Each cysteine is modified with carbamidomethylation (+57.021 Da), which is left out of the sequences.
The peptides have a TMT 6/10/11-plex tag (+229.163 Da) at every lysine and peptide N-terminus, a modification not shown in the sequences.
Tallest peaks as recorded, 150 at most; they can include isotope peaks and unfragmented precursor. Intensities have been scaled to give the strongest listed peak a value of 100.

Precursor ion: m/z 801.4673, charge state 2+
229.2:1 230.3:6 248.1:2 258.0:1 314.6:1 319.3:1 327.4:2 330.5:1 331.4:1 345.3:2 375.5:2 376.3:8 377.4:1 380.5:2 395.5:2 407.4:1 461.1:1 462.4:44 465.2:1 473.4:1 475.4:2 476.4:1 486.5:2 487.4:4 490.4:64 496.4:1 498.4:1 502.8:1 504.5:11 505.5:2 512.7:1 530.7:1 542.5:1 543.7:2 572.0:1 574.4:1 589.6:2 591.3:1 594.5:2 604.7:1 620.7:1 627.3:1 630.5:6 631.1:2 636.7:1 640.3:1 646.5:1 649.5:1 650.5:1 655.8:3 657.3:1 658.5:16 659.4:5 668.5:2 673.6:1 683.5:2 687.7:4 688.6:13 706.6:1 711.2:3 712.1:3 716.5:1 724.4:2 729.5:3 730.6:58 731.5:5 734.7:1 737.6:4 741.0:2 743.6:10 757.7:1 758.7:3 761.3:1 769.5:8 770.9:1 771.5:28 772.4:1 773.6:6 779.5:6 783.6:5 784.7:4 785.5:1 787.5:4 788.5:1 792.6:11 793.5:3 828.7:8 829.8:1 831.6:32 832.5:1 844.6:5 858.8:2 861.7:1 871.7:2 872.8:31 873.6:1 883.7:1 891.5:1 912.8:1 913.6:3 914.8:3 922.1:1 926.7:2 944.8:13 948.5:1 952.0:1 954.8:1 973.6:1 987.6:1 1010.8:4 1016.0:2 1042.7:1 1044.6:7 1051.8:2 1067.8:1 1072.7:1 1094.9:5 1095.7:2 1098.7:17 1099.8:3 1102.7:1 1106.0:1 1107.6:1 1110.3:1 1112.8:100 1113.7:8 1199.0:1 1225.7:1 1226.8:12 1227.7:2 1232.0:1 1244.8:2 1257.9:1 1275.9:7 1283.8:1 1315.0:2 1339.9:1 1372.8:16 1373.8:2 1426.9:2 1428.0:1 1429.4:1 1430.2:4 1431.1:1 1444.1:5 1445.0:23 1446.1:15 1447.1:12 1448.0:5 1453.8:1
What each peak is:
376.3 y(1)+
504.5 y(2)+
730.6 y(4)+
831.6 y(5)+
944.8 y(6)+
1112.8 y(8)+
1275.9 y(9)+
490.4 b(2)+
658.5 b(4)+
771.5 b(5)+
872.8 b(6)+
1098.7 b(8)+
1226.8 b(9)+
486.5 y(2)-H2O+
487.4 y(2)-NH3+
926.7 y(6)-H2O+
1094.9 y(8)-H2O+
462.4 a(2)+
630.5 a(4)+
743.6 a(5)+
792.6 precursor-H2O++
377.4 y(1)+ M+1
505.5 y(2)+ M+1
659.4 b(4)+ M+1
731.5 y(4)+ M+1
772.4 b(5)+ M+1
832.5 y(5)+ M+1
873.6 b(6)+ M+1
1099.8 b(8)+ M+1
1113.7 y(8)+ M+1
1227.7 b(9)+ M+1
Call: PYPALTPEQK
Confidence: 99%
Monoisotopic mass: 1600.9230 Da
Bonds covered: 7 of 9
Order not fixed by the main ion series: P3-A4, P7-E8

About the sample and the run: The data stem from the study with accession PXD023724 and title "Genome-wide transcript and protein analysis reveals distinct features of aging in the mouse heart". The sample was obtained from Mus musculus. Conditions of this sample: strain: Diversity Outbred; material: heart; mixed in run: 10 mice of ages 6, 12 and 18 months, both sexes. Enzymatic digestion was performed using trypsin. Acquisition details: instrument Orbitrap Fusion, fragmentation CID. Fragment masses are of low resolution, good to about 0.5 m/z.